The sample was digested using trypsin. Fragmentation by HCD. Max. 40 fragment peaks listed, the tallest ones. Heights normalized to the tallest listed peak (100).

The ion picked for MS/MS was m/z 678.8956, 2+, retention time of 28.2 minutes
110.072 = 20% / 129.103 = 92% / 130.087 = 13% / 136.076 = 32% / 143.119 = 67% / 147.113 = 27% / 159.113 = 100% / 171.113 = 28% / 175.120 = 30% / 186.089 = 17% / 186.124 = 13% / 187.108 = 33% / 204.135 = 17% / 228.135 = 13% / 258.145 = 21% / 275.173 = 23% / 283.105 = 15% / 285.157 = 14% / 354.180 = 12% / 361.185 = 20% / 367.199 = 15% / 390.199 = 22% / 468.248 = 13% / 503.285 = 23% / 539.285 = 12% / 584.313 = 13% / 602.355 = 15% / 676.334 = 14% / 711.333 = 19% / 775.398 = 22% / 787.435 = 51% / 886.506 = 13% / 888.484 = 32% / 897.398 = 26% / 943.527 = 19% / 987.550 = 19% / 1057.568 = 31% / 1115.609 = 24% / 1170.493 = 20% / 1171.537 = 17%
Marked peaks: 175.120 is y1 +R; 361.185 is y3 +GE; 676.334 is y6 +VTD; 775.398 is y7 +V; 888.484 is y8 +I; 987.550 is y9 +V; 1115.609 is y10 +Q
Best match: KIQVIVVTDGER
ID confidence: confident
Precursor error: -0.5 ppm
Residues the ladder does not order: K1-I2, V7-D9, G10-E11